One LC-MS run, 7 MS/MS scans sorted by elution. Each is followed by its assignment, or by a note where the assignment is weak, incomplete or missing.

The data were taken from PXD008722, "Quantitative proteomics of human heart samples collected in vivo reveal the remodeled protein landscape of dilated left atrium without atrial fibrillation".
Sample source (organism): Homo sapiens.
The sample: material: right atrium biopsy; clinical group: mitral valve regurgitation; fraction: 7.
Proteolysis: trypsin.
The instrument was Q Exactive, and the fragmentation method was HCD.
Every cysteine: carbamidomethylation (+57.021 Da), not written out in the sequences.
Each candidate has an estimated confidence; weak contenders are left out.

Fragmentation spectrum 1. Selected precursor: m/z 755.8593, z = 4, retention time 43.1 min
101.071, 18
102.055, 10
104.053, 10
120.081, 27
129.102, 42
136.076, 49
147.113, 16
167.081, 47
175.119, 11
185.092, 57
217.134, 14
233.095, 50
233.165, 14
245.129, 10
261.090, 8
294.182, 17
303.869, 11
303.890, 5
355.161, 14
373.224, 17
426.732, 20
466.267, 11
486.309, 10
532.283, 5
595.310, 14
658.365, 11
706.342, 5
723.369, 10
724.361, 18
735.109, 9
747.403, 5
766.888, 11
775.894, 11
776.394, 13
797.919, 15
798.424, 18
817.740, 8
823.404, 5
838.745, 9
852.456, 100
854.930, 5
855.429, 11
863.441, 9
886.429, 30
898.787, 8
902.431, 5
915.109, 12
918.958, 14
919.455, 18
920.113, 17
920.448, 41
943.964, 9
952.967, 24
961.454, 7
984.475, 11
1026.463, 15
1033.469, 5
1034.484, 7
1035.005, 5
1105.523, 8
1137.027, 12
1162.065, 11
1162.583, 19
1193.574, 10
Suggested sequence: EMPFKINQEEQRPVQMM[Oxidation]YQEATFK isolated at M+2
Match confidence: more likely than not
Competing matches: EMPFKINQEEQRPVQM[Oxidation]MYQEATFK isolated at M+2 (less likely)
Fragment ions for the first candidate:
101.071, 18 imm Q
102.055, 10 a1
104.053, 10 imm M
120.081, 27 imm F
129.102, 42 y1-H2O
136.076, 49 imm Y
147.113, 16 y1
167.081, 47 n/a
175.119, 11 n/a
185.092, 57 n/a
217.134, 14 n/a
233.095, 50 a2
233.165, 14 n/a
245.129, 10 n/a
261.090, 8 b2
294.182, 17 y2
303.869, 11 n/a
303.890, 5 n/a
355.161, 14 n/a
373.224, 17 int. PFK
426.732, 20 n/a
466.267, 11 y4
486.309, 10 int. PFKI
532.283, 5 n/a
595.310, 14 y5
658.365, 11 n/a
706.342, 5 y6-NH3
723.369, 10 y6
724.361, 18 n/a
735.109, 9 n/a
747.403, 5 n/a
766.888, 11 n/a
775.894, 11 n/a
776.394, 13 n/a
797.919, 15 n/a
798.424, 18 n/a
817.740, 8 n/a
823.404, 5 n/a
838.745, 9 y20^3+
852.456, 100 n/a
854.930, 5 b14-H2O^2+
855.429, 11 b14-NH3^2+
863.441, 9 n/a
886.429, 30 y7
898.787, 8 n/a
902.431, 5 n/a
915.109, 12 n/a
918.958, 14 b15-H2O^2+
919.455, 18 b15-NH3^2+
920.113, 17 y22^3+
920.448, 41 y22^3+ isotope
943.964, 9 n/a
952.967, 24 n/a
961.454, 7 n/a
984.475, 11 b16-H2O^2+
1026.463, 15 n/a
1033.469, 5 y8
1034.484, 7 n/a
1035.005, 5 n/a
1105.523, 8 n/a
1137.027, 12 y18^2+
1162.065, 11 n/a
1162.583, 19 n/a
1193.574, 10 y19^2+

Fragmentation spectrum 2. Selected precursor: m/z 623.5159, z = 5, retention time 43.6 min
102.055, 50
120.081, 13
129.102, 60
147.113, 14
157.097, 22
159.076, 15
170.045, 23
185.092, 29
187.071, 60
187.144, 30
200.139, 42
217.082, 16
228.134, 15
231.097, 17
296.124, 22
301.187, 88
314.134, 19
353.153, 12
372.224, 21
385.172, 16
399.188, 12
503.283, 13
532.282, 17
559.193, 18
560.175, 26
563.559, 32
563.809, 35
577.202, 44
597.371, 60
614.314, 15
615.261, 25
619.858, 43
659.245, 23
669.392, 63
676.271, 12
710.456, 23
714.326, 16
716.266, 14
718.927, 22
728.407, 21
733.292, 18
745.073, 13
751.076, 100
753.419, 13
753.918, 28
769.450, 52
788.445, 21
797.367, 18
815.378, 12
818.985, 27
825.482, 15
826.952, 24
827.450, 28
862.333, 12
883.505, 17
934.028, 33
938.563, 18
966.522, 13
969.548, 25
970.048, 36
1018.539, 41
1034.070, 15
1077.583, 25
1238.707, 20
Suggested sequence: CSNSAGVGEPSEATEVTVVGDKLDIPKAPGK isolated at M+1
Match confidence: almost certain
Explained intensity: 74%; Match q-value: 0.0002
Fragment ions:
102.055, 50 imm E
120.081, 13 n/a
129.102, 60 y1-H2O
147.113, 14 y1
157.097, 22 int. GV
159.076, 15 int. SA
170.045, 23 n/a
185.092, 29 int. PS
187.071, 60 int. GE
187.144, 30 n/a
200.139, 42 int. KA
217.082, 16 int. SE
228.134, 15 int. AGV
231.097, 17 int. TE
296.124, 22 int. EPS-H2O
301.187, 88 y3
314.134, 19 int. EPS
353.153, 12 n/a
372.224, 21 y4
385.172, 16 int. PSEA
399.188, 12 n/a
503.283, 13 n/a
532.282, 17 n/a
559.193, 18 b6-H2O
560.175, 26 b6-NH3
563.559, 32 n/a
563.809, 35 n/a
577.202, 44 b6
597.371, 60 y6
614.314, 15 n/a
615.261, 25 int. PSEATE
619.858, 43 y12^2+
659.245, 23 b7-NH3
669.392, 63 y13^2+
676.271, 12 b7
710.456, 23 y7
714.326, 16 n/a
716.266, 14 b8-NH3
718.927, 22 y14^2+
728.407, 21 n/a
733.292, 18 b8
745.073, 13 n/a
751.076, 100 y22^3+
753.419, 13 n/a
753.918, 28 n/a
769.450, 52 y15^2+
788.445, 21 n/a
797.367, 18 n/a
815.378, 12 n/a
818.985, 27 y16^2+
825.482, 15 y8
826.952, 24 n/a
827.450, 28 n/a
862.333, 12 b9
883.505, 17 y17^2+
934.028, 33 y18^2+
938.563, 18 y9
966.522, 13 n/a
969.548, 25 y19^2+
970.048, 36 y19^2+ isotope
1018.539, 41 n/a
1034.070, 15 y20^2+
1077.583, 25 y21^2+
1238.707, 20 y12

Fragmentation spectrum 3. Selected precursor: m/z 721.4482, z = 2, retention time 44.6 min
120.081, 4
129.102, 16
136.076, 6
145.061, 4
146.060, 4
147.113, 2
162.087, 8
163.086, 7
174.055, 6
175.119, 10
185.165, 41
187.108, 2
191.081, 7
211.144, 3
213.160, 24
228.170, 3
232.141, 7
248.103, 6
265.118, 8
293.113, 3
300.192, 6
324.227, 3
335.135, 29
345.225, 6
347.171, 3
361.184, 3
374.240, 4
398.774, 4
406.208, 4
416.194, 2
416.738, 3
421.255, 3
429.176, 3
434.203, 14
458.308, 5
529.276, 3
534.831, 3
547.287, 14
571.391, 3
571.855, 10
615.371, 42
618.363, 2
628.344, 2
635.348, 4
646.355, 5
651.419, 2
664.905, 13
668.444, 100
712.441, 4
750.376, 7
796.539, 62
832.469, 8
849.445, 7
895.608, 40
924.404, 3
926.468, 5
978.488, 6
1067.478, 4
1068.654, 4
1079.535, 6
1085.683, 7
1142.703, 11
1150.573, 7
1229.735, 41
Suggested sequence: LVSGW[Trp->Kynurenin]VKPIIIGR
Match confidence: highly likely
Precursor mass error: +0.1 ppm; Explained intensity: 78%; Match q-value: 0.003
Fragment ions:
120.081, 4 n/a
129.102, 16 n/a
136.076, 6 n/a
145.061, 4 int. SG
146.060, 4 n/a
147.113, 2 n/a
162.087, 8 n/a
163.086, 7 n/a
174.055, 6 n/a
175.119, 10 y1
185.165, 41 a2
187.108, 2 int. VS
191.081, 7 n/a
211.144, 3 int. PI
213.160, 24 b2
228.170, 3 int. VK
232.141, 7 y2
248.103, 6 int. GW[Trp->Kynurenin]
265.118, 8 n/a
293.113, 3 n/a
300.192, 6 b3
324.227, 3 int. PII
335.135, 29 int. SGW[Trp->Kynurenin]
345.225, 6 y3
347.171, 3 int. GW[Trp->Kynurenin]V
361.184, 3 n/a
374.240, 4 n/a
398.774, 4 y7^2+
406.208, 4 n/a
416.194, 2 n/a
416.738, 3 n/a
421.255, 3 n/a
429.176, 3 n/a
434.203, 14 int. VSGW[Trp->Kynurenin]
458.308, 5 y4
529.276, 3 b5-H2O
534.831, 3 y9-NH3^2+
547.287, 14 b5
571.391, 3 y5
571.855, 10 y10^2+
615.371, 42 y11^2+
618.363, 2 a6
628.344, 2 b6-H2O
635.348, 4 n/a
646.355, 5 b6
651.419, 2 y6-NH3
664.905, 13 y12^2+
668.444, 100 y6
712.441, 4 prec-H2O^2+
750.376, 7 n/a
796.539, 62 y7
832.469, 8 n/a
849.445, 7 n/a
895.608, 40 y8
924.404, 3 n/a
926.468, 5 n/a
978.488, 6 n/a
1067.478, 4 n/a
1068.654, 4 y9-NH3
1079.535, 6 n/a
1085.683, 7 y9
1142.703, 11 y10
1150.573, 7 n/a
1229.735, 41 y11

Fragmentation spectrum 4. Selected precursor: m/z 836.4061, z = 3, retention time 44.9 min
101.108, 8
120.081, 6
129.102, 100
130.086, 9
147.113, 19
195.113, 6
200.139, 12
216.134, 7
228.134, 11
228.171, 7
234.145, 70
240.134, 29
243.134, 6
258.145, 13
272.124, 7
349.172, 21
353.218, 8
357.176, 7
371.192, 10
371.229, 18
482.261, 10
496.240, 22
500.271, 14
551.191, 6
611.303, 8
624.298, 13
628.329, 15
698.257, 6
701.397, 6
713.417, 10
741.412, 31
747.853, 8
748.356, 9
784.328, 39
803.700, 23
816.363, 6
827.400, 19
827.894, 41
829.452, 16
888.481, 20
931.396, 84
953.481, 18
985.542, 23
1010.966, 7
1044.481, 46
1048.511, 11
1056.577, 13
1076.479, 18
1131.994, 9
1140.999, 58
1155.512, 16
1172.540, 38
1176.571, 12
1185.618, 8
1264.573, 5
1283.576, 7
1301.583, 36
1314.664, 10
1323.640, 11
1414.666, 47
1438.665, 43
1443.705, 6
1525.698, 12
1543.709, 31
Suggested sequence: AAEMVPDLPSPPM[Oxidation]EAPAPASNPSGR isolated at M+2
Match confidence: less likely
Competing matches: DRKSM[Oxidation]SVYCTPTRPHPTGQGSK isolated at M+1 (less likely)
Fragment ions for the first candidate:
101.108, 8 n/a
120.081, 6 n/a
129.102, 100 n/a
130.086, 9 n/a
147.113, 19 n/a
195.113, 6 n/a
200.139, 12 n/a
216.134, 7 n/a
228.134, 11 n/a
228.171, 7 n/a
234.145, 70 n/a
240.134, 29 n/a
243.134, 6 n/a
258.145, 13 n/a
272.124, 7 b3
349.172, 21 n/a
353.218, 8 n/a
357.176, 7 n/a
371.192, 10 n/a
371.229, 18 n/a
482.261, 10 n/a
496.240, 22 n/a
500.271, 14 n/a
551.191, 6 n/a
611.303, 8 n/a
624.298, 13 n/a
628.329, 15 n/a
698.257, 6 n/a
701.397, 6 n/a
713.417, 10 n/a
741.412, 31 n/a
747.853, 8 y15^2+
748.356, 9 y15^2+ isotope
784.328, 39 n/a
803.700, 23 n/a
816.363, 6 n/a
827.400, 19 b8
827.894, 41 n/a
829.452, 16 n/a
888.481, 20 n/a
931.396, 84 n/a
953.481, 18 y10
985.542, 23 n/a
1010.966, 7 n/a
1044.481, 46 n/a
1048.511, 11 n/a
1056.577, 13 n/a
1076.479, 18 n/a
1131.994, 9 n/a
1140.999, 58 n/a
1155.512, 16 n/a
1172.540, 38 n/a
1176.571, 12 n/a
1185.618, 8 n/a
1264.573, 5 n/a
1283.576, 7 y13-NH3
1301.583, 36 n/a
1314.664, 10 n/a
1323.640, 11 n/a
1414.666, 47 n/a
1438.665, 43 n/a
1443.705, 6 n/a
1525.698, 12 n/a
1543.709, 31 n/a

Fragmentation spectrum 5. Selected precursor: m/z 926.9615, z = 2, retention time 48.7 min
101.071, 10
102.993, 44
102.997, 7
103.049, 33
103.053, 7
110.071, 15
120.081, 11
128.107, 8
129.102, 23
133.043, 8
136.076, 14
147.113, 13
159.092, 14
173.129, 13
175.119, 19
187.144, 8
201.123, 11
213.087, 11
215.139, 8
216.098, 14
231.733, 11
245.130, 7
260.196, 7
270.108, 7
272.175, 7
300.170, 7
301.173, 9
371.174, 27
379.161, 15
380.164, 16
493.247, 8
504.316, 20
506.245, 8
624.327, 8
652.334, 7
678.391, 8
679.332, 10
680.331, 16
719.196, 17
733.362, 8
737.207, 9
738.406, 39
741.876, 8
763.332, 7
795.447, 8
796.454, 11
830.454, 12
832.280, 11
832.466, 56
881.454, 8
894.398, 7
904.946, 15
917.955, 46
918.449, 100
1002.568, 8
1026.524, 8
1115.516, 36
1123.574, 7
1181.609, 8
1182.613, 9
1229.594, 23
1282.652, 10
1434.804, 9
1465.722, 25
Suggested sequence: CPLPRPW[Dioxidation]ALTFSYGR
Match confidence: less likely
Fragment ions:
101.071, 10 n/a
102.993, 44 n/a
102.997, 7 n/a
103.049, 33 n/a
103.053, 7 n/a
110.071, 15 n/a
120.081, 11 imm F
128.107, 8 n/a
129.102, 23 n/a
133.043, 8 a1
136.076, 14 imm Y
147.113, 13 n/a
159.092, 14 imm W
173.129, 13 n/a
175.119, 19 y1
187.144, 8 n/a
201.123, 11 n/a
213.087, 11 n/a
215.139, 8 n/a
216.098, 14 n/a
231.733, 11 n/a
245.130, 7 n/a
260.196, 7 n/a
270.108, 7 n/a
272.175, 7 n/a
300.170, 7 n/a
301.173, 9 n/a
371.174, 27 b3
379.161, 15 n/a
380.164, 16 n/a
493.247, 8 n/a
504.316, 20 n/a
506.245, 8 n/a
624.327, 8 b5
652.334, 7 n/a
678.391, 8 n/a
679.332, 10 n/a
680.331, 16 n/a
719.196, 17 n/a
733.362, 8 y12-NH3^2+
737.207, 9 n/a
738.406, 39 n/a
741.876, 8 y12^2+
763.332, 7 n/a
795.447, 8 n/a
796.454, 11 n/a
830.454, 12 n/a
832.280, 11 n/a
832.466, 56 n/a
881.454, 8 n/a
894.398, 7 n/a
904.946, 15 n/a
917.955, 46 prec-H2O^2+
918.449, 100 prec-NH3^2+
1002.568, 8 n/a
1026.524, 8 n/a
1115.516, 36 y9-NH3
1123.574, 7 b9
1181.609, 8 n/a
1182.613, 9 n/a
1229.594, 23 y10
1282.652, 10 n/a
1434.804, 9 n/a
1465.722, 25 y12-NH3

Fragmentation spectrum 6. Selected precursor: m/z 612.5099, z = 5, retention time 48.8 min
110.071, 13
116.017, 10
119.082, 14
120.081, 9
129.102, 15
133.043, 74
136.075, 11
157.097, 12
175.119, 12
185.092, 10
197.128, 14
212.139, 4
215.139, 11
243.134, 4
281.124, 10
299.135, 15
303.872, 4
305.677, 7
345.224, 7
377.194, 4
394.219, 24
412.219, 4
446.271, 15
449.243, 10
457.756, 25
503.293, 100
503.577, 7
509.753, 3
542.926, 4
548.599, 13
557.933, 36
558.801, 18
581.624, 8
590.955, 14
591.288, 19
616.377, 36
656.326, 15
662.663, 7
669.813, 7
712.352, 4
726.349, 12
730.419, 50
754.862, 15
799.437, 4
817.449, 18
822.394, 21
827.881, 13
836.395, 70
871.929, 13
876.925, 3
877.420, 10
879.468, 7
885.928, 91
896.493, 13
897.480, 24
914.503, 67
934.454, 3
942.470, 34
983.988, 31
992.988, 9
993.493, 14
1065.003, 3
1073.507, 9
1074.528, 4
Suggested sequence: KAGHPFMW[Trp->Kynurenin]NQHLGYVLTCPSNLGTGLR
Match confidence: more likely than not
Fragment ions:
110.071, 13 imm H
116.017, 10 n/a
119.082, 14 n/a
120.081, 9 b3-H2O^2+
129.102, 15 n/a
133.043, 74 imm C(cam)
136.075, 11 imm Y
157.097, 12 int. PS-CO
175.119, 12 y1
185.092, 10 int. PS
197.128, 14 int. LT-H2O
212.139, 4 n/a
215.139, 11 int. LT
243.134, 4 n/a
281.124, 10 int. PSN-H2O
299.135, 15 int. PSN
303.872, 4 n/a
305.677, 7 n/a
345.224, 7 y3
377.194, 4 b4-NH3
394.219, 24 b4
412.219, 4 int. PSNL
446.271, 15 y4
449.243, 10 y9-NH3^2+
457.756, 25 y9^2+
503.293, 100 y5
503.577, 7 b13^3+
509.753, 3 n/a
542.926, 4 n/a
548.599, 13 n/a
557.933, 36 b14^3+
558.801, 18 n/a
581.624, 8 n/a
590.955, 14 b15^3+
591.288, 19 b15^3+ isotope
616.377, 36 y6
656.326, 15 n/a
662.663, 7 n/a
669.813, 7 b11^2+
712.352, 4 n/a
726.349, 12 b12^2+
730.419, 50 y7
754.862, 15 b13^2+
799.437, 4 y8-H2O
817.449, 18 y8
822.394, 21 n/a
827.881, 13 b14-NH3^2+
836.395, 70 b14^2+
871.929, 13 n/a
876.925, 3 b15-H2O^2+
877.420, 10 b15-NH3^2+
879.468, 7 n/a
885.928, 91 b15^2+
896.493, 13 y9-H2O
897.480, 24 y9-NH3
914.503, 67 y9
934.454, 3 n/a
942.470, 34 b16^2+
983.988, 31 b17-H2O^2+
992.988, 9 b17^2+
993.493, 14 b17^2+ isotope
1065.003, 3 n/a
1073.507, 9 n/a
1074.528, 4 y10

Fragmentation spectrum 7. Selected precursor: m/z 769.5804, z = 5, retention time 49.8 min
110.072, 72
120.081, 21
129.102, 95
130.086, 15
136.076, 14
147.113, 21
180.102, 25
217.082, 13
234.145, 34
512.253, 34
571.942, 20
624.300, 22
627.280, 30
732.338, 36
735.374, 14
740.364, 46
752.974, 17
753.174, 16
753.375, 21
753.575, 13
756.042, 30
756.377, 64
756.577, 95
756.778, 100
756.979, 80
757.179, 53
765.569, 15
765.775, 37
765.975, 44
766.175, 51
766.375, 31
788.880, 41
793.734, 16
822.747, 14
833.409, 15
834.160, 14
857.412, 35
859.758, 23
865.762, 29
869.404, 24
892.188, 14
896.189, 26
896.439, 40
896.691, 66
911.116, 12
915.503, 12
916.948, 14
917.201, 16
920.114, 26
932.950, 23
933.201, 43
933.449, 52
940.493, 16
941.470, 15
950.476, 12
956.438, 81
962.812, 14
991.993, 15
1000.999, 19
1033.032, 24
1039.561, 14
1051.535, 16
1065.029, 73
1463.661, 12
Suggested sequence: IM[Oxidation]AEREDEELLRPVTTTQHLSEYKSELDFMSK isolated at M+2
Match confidence: more likely than not
Competing matches: IMAEREDEELLRP[Oxidation]VTTTQHLSEYKSELDFMSK isolated at M+2 (less likely)
Fragment ions for the first candidate:
110.072, 72 imm H
120.081, 21 imm F
129.102, 95 y1-H2O
130.086, 15 y1-NH3
136.076, 14 imm Y
147.113, 21 y1
180.102, 25 n/a
217.082, 13 int. SE
234.145, 34 y2
512.253, 34 y4
571.942, 20 y14^3+
624.300, 22 y10^2+
627.280, 30 y5
732.338, 36 y12^2+
735.374, 14 n/a
740.364, 46 y6
752.974, 17 n/a
753.174, 16 n/a
753.375, 21 n/a
753.575, 13 n/a
756.042, 30 b19^3+
756.377, 64 prec-CH4SO^5+
756.577, 95 prec-CH4SO^5+ isotope
756.778, 100 prec-CH4SO^5+ 2nd isotope
756.979, 80 prec-CH4SO^5+ 3rd isotope
757.179, 53 n/a
765.569, 15 prec-H2O^5+
765.775, 37 prec-NH3^5+
765.975, 44 prec-NH3^5+ isotope
766.175, 51 prec-NH3^5+ 2nd isotope
766.375, 31 prec-NH3^5+ 3rd isotope
788.880, 41 y13^2+
793.734, 16 b20^3+
822.747, 14 b21^3+
833.409, 15 n/a
834.160, 14 n/a
857.412, 35 y14^2+
859.758, 23 n/a
865.762, 29 b22^3+
869.404, 24 y7
892.188, 14 n/a
896.189, 26 n/a
896.439, 40 n/a
896.691, 66 n/a
911.116, 12 n/a
915.503, 12 n/a
916.948, 14 n/a
917.201, 16 n/a
920.114, 26 b23^3+
932.950, 23 n/a
933.201, 43 n/a
933.449, 52 n/a
940.493, 16 n/a
941.470, 15 b16-H2O^2+
950.476, 12 b16^2+
956.438, 81 y8
962.812, 14 b24^3+
991.993, 15 b17-H2O^2+
1000.999, 19 b17^2+
1033.032, 24 n/a
1039.561, 14 n/a
1051.535, 16 n/a
1065.029, 73 b18^2+
1463.661, 12 y12